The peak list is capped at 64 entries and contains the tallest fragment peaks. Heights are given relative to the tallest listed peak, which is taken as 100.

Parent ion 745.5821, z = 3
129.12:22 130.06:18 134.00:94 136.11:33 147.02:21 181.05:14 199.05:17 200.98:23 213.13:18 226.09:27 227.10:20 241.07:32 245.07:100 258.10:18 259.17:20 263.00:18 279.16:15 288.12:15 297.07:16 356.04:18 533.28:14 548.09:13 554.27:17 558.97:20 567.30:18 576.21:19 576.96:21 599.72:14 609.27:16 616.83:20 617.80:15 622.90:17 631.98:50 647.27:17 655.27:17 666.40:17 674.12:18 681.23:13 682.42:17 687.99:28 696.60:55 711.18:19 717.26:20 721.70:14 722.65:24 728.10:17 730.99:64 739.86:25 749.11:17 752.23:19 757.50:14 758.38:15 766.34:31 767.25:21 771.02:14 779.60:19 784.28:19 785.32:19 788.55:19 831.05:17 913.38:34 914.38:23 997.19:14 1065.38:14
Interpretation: KPAQETEET(ph)S(ph)SQES(ph)AEED (outside chance, 30%); else KPAQETEETS(ph)S(ph)QES(ph)AEED (outside chance, 30%); else KPAQETEET(ph)SS(ph)QES(ph)AEED (outside chance, 25%); else KPAQETEET(ph)S(ph)S(ph)QESAEED (outside chance, 10%)
Protein match: High mobility group protein HMGI-C (Hmga2, P52927)
Position in protein: 91-108
Matched peaks (top candidate): 134.00: y1 | 263.00: y2 | 226.09: b2 | 297.07: b3 | 213.13: b4^2 | 554.27: b5 | 655.27: b6 | 784.28: b7 | 913.38: b8 | 245.07: y2-H2O | 279.16: b3-H2O | 766.34: b7-H2O | 739.86: precursor-H2O^3 | 914.38: b8 isotope

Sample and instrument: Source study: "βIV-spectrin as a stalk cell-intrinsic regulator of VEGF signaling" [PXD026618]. Sample from Mus musculus. The peptides were measured on Orbitrap Fusion Lumos. The fragment scans are low resolution (about ±0.5 m/z).